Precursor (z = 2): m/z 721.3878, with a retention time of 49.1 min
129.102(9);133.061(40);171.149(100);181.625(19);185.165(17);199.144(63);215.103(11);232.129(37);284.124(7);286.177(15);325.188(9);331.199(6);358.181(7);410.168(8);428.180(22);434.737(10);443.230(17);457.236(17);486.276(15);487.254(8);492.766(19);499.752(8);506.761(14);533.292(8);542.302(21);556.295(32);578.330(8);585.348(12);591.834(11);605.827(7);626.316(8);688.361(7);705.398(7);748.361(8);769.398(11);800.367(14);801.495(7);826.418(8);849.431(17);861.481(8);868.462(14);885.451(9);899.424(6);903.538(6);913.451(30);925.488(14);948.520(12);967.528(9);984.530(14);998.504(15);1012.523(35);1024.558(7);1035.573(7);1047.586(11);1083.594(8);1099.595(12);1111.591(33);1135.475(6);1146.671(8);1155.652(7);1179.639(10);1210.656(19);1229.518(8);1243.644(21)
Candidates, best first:
* VVSGPGEKPM[+15.9949]IVVN (confidence 99%)
Modifications: oxidation on M10 | Formula: C63H108N16O20S | Intensity explained: 54% | Bonds covered: 9 of 13 | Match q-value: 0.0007 | Neutral mass: 1440.761 Da | Termini: one end was not made by the enzyme | Stretches of unproven order: P5-E7, P9-M10
Peak assignments: 133.061 -> y1+, 171.149 -> a2+, 199.144 -> b2+, 215.103 -> y2-NH3+, 232.129 -> y2+, 284.124 -> int. PGE, 286.177 -> b3+, 325.188 -> b4-H2O+, 331.199 -> y3+, 358.181 -> int. PM[+15.9949]I, 486.276 -> int. KPM[+15.9949]I, 492.766 -> y9-H2O++, 499.752 -> b10++, 556.295 -> b11++, 605.827 -> b12++, 626.316 -> b7+, 688.361 -> y6+, 984.530 -> y9-H2O+, 998.504 -> b10+, 1047.586 -> b11-CH4SO+, 1083.594 -> a11+, 1099.595 -> y10+, 1111.591 -> b11+, 1179.639 -> y12-CH4SO+, 1210.656 -> b12+, 1243.644 -> y12+

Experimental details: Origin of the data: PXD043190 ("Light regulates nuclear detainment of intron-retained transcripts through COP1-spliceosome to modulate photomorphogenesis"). Sample species: Arabidopsis thaliana. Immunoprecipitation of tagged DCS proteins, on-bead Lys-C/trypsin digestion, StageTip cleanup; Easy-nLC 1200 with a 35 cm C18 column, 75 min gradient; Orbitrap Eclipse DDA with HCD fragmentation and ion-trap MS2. The sample: genotype: DCS2 overexpression (YFP tag); treatment: immunoprecipitation bait DCS2 (YFP tag). Proteins were subjected to digestion with trypsin. The fragments were produced by HCD.